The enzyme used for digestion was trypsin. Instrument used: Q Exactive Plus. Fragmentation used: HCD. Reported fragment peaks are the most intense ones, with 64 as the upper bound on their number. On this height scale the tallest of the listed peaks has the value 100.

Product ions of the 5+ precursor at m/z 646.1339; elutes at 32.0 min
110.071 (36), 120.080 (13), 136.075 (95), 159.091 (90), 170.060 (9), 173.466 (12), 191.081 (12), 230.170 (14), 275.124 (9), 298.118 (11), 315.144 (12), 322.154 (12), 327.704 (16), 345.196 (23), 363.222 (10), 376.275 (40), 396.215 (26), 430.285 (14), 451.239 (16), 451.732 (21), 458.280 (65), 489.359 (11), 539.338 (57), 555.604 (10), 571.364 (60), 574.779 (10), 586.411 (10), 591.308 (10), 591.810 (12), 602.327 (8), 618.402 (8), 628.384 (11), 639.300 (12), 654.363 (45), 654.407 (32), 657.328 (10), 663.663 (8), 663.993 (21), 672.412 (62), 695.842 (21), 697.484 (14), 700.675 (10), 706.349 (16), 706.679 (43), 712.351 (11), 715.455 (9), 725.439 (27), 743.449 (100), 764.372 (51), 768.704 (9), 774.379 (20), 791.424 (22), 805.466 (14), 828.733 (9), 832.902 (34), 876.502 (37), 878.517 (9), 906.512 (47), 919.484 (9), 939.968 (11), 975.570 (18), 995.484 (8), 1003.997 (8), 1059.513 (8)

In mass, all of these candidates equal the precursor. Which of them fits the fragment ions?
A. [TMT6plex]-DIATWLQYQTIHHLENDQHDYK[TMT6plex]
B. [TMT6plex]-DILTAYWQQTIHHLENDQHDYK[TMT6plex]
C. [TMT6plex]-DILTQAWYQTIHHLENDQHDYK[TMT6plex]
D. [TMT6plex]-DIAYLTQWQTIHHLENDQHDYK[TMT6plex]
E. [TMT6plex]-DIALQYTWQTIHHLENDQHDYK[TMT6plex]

Option B.

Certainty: very high, 99%
Assigned peaks:
ion	m/z
y1	376.28
y2	539.34
y3	654.36
y4	791.42
y4 2+	396.22
y5	919.48
y7 2+	574.78
y8 2+	639.30
y9 2+	695.84
y10 2+	764.37
y11 2+	832.90
y11 3+	555.60
y13 2+	939.97
y14 2+	1004.00
y15 3+	712.35
y16 3+	774.38
y17 3+	828.73
b1	345.20
b2	458.28
b3	571.36
b4	672.41
b5	743.45
b6	906.51
y5-H2O 2+	451.24
y5-NH3 2+	451.73
y14-NH3 2+	995.48
y15-NH3 2+	1059.51
b4-H2O	654.41
b5-H2O	725.44
a2	430.29
a5	715.46
a6	878.52
internal HH	275.12
internal WQ	315.14
imm H	110.07
imm Y	136.08
imm W	159.09
cleaved tag	230.17